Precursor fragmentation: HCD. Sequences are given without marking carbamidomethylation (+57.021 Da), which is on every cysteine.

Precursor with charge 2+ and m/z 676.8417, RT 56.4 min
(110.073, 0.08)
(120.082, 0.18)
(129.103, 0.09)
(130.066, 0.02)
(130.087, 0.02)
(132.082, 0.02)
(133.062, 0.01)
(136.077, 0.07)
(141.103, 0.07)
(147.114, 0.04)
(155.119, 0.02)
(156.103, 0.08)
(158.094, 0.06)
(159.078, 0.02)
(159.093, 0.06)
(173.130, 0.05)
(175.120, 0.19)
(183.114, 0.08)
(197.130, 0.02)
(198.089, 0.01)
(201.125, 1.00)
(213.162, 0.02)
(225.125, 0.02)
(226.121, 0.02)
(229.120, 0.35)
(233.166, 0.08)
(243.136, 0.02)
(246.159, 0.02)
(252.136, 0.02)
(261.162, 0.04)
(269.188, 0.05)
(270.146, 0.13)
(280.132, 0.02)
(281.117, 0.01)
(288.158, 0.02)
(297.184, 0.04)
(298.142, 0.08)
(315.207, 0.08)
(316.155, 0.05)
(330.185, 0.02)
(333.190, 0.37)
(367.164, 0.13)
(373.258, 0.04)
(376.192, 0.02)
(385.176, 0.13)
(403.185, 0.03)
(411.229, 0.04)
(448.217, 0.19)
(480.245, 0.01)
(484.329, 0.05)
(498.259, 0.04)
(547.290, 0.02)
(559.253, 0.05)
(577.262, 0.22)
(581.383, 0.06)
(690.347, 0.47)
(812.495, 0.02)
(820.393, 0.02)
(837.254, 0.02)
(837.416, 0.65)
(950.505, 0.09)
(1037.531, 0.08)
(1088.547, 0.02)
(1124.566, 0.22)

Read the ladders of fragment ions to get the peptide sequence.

The neutral mass is 1351.669 Da for the 2+ precursor at m/z 676.8417.

y ladder (C-terminus first), start = water + proton (19.018):
y1 175.120: +156.102 = R
y2 246.159: +71.039 = A
y3 333.190: +87.031 = S
y4 448.217: +115.027 = D
y5 577.262: +129.045 = E
y6 690.347: +113.085 = L/I
y7 837.416: +147.069 = F
y8 950.505: +113.089 = L/I
y9 1037.531: +87.026 = S
y10 1124.566: +87.035 = S
The last y ion falls 228.11 short of MH+, which corresponds to a gap that could be D + L/I, or E + V, or M + P

b series, read from the N-terminus, beginning at a proton (1.007):
b2 229.120: +228.113 = a gap that could be D + L/I, or E + V, or M + P
b3 316.155: +87.035 = S
b4 403.185: +87.030 = S

Together the steps give <gap 228.113>SSLFLEDSAR, with each open stretch written as its mass. I and L are not distinguished.

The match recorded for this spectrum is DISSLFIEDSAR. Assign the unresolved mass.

- DI: calculated 228.111, observed 228.113
The whole peptide comes to 1351.662 Da, against 1351.669 measured.

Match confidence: 0.99
Identified fragments:
120.082  immonium F
158.094  y1-17
159.078  int. SA
175.120  y1
201.125  a2
225.125  int. IE-18
229.120  b2
233.166  int. LF-28
243.136  int. IE
246.159  y2
261.162  int. LF
288.158  a3
298.142  b3-18
316.155  b3
333.190  y3
385.176  b4-18
403.185  b4
448.217  y4
498.259  b5-18
559.253  y5-18
577.262  y5
690.347  y6
820.393  y7-17
837.416  y7
950.505  y8
1037.531  y9
1124.566  y10